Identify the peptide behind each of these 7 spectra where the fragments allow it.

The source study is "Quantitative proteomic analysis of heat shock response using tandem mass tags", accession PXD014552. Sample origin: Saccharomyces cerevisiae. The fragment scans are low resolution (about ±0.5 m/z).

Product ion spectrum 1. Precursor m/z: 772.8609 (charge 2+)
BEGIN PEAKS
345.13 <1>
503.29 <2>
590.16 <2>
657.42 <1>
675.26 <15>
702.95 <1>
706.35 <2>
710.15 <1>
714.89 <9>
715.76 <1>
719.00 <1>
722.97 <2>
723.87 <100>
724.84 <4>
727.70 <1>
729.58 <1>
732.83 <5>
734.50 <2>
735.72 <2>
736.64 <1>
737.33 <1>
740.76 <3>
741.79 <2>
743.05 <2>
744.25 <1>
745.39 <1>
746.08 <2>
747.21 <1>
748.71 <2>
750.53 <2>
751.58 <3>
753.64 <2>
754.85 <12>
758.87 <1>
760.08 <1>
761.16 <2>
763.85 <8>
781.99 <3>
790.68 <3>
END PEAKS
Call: unknown

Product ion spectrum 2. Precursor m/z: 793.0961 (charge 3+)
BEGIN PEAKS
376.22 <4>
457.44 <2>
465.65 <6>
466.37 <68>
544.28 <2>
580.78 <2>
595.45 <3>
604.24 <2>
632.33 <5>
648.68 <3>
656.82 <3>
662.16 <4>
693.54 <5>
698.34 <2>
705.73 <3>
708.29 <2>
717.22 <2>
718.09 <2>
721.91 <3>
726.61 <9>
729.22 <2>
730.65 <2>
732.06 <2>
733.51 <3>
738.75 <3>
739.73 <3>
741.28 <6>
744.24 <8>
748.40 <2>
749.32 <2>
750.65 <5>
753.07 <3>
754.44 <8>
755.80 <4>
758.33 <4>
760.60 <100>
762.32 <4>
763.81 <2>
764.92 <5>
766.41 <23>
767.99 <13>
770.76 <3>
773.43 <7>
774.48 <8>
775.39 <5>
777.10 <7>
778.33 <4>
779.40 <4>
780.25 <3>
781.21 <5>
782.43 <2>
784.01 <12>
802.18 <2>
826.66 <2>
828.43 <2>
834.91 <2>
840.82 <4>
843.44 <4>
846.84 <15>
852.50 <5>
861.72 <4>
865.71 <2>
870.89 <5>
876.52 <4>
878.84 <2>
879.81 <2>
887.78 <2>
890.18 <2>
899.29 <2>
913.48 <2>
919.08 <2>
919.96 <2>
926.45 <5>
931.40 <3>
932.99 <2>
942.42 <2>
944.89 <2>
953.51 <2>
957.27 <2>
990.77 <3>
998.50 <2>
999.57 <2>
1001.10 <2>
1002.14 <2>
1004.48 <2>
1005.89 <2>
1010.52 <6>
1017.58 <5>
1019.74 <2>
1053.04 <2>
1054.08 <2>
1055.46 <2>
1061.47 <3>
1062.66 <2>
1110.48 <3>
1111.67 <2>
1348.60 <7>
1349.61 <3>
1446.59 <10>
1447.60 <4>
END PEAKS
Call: [TMT6plex]-S[Phospho]MGLLDEYIDPTK[TMT6plex]K[TMT6plex]
Match probability: 99%
Theoretical neutral mass: 2376.2620 Da
Backbone bonds with an ion: 5 of 13
Taxon: Saccharomyces cerevisiae
What each peak is:
m/z 376.22: y1
m/z 466.37: y4^2
m/z 726.61: y8^2
m/z 733.51: y2
m/z 760.60: precursor-98^3
m/z 784.01: y9^2
m/z 926.45: b6
m/z 1348.60: b10-98
m/z 1349.61: b10-98 13C
m/z 1446.59: b10
m/z 1447.60: b10 13C

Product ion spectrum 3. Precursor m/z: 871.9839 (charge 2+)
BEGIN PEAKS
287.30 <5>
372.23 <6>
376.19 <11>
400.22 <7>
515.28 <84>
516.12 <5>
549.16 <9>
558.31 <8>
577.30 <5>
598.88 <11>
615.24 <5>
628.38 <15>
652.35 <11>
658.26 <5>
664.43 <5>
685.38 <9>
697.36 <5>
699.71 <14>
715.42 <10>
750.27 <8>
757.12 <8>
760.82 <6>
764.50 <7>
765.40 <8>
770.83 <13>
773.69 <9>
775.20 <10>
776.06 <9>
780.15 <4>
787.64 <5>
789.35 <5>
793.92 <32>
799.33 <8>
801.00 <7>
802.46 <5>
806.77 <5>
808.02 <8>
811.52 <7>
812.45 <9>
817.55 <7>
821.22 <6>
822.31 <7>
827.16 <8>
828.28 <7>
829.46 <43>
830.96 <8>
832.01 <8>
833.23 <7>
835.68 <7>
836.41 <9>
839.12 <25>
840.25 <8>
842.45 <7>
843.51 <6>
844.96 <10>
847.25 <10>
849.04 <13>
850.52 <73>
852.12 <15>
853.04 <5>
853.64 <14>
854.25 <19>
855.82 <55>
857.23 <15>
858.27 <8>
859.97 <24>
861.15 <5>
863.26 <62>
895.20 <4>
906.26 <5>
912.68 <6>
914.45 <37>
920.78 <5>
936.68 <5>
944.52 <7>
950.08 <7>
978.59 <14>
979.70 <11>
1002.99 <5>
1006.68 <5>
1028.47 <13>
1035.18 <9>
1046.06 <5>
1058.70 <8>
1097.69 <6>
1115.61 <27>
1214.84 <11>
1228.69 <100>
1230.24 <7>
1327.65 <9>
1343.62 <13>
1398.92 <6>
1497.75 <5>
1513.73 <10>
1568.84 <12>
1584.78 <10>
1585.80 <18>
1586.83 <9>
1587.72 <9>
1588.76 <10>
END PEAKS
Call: [TMT6plex]-DGILFAPT[Phospho]RSK[TMT6plex]
Match probability: 90%
Alternatives: [TMT6plex]-DGILFAPTRS[Phospho]K[TMT6plex] (5%)
Theoretical neutral mass: 1741.9534 Da
Backbone bonds with an ion: 4 of 10
Taxon: Saccharomyces cerevisiae
What each peak is, assuming the first:
m/z 376.19: y1
m/z 400.22: y5-98^2
m/z 515.28: b3
m/z 516.12: b3 13C
m/z 558.31: y7^2
m/z 628.38: b4
m/z 799.33: y5-98
m/z 863.26: precursor-18^2
m/z 1097.69: y7-18
m/z 1115.61: y7
m/z 1228.69: y8
m/z 1398.92: y10

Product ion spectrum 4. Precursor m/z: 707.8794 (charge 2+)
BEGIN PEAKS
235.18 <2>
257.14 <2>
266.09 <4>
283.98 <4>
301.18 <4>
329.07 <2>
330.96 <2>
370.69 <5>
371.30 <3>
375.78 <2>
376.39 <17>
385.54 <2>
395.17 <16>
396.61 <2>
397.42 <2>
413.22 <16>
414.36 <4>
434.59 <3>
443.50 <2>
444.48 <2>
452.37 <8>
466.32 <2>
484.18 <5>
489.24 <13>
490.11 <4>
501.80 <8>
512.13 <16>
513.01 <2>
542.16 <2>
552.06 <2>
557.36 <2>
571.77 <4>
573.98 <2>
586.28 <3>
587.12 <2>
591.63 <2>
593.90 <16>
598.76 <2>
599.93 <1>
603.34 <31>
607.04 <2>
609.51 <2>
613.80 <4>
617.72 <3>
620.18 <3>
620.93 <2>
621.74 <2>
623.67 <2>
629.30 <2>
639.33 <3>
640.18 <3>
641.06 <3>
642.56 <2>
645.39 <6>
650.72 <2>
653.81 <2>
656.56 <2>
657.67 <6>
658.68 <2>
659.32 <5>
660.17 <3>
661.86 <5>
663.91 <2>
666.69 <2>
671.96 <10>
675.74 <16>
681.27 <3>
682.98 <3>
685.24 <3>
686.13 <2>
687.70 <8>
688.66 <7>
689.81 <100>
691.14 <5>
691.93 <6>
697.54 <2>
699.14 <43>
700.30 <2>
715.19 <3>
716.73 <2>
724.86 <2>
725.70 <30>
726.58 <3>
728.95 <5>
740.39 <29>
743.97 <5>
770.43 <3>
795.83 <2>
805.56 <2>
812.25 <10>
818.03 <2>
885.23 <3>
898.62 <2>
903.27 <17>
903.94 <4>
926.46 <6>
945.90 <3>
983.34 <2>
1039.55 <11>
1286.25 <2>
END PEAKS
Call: [TMT6plex]-TT[Phospho]YHLGGK[TMT6plex]
Match probability: 80%
Alternatives: [TMT6plex]-T[Phospho]TYHLGGK[TMT6plex] (15%)
What each peak is, assuming the first:
m/z 376.39: y1
m/z 452.37: y6^2
m/z 484.18: a2
m/z 512.13: b2
m/z 513.01: b2 13C
m/z 586.28: y4-17
m/z 603.34: y4
m/z 699.14: precursor-18^2
m/z 740.39: y5
m/z 812.25: b4
m/z 903.27: y6
m/z 1039.55: b7

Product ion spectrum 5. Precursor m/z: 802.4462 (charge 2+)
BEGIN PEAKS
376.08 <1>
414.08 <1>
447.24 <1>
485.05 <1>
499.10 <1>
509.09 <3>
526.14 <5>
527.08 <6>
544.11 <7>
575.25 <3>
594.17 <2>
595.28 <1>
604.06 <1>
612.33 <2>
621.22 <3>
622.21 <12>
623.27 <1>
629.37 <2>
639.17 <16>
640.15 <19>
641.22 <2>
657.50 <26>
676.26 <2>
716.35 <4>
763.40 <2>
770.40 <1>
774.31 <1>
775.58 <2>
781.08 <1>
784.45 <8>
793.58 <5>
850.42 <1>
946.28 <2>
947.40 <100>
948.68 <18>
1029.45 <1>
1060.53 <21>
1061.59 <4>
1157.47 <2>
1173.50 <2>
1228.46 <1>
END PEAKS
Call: [TMT6plex]-SNLLS[Phospho]RFTK[TMT6plex]
Match probability: 50%
What each peak is:
m/z 526.14: b3-18
m/z 527.08: b3-17
m/z 544.11: b3
m/z 639.17: b4-18
m/z 640.15: b4-17
m/z 641.22: b4-17 13C
m/z 657.50: b4
m/z 793.58: precursor-18^2
m/z 947.40: y5
m/z 1029.45: b7-98
m/z 1060.53: y6
m/z 1061.59: y6 13C

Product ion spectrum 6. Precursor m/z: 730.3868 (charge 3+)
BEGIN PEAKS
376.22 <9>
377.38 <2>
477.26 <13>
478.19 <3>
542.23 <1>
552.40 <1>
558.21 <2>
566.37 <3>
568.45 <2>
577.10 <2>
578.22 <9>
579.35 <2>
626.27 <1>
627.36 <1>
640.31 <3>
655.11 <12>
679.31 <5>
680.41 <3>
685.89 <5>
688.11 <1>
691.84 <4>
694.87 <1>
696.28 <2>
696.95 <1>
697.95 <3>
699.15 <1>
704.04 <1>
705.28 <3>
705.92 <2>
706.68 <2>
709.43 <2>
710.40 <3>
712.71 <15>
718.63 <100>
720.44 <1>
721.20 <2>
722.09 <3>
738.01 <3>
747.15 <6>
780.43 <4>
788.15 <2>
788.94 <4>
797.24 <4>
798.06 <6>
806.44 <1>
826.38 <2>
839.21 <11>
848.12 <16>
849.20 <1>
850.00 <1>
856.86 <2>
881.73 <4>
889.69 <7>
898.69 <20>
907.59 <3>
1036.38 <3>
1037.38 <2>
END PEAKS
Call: not identified

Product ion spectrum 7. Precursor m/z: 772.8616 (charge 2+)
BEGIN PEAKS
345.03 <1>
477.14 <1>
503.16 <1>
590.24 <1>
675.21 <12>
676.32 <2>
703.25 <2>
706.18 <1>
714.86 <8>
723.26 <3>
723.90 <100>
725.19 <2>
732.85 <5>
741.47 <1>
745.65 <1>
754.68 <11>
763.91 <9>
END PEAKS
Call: [TMT6plex]-DASSLS[Phospho]PTSAGSR
Match probability: 95%
Theoretical neutral mass: 1543.7082 Da
Backbone bonds with an ion: 3 of 12
Taxon: Saccharomyces cerevisiae
What each peak is:
m/z 477.14: y5
m/z 590.24: b4
m/z 675.21: y7
m/z 676.32: y7 13C
m/z 723.90: precursor-98^2
m/z 763.91: precursor-18^2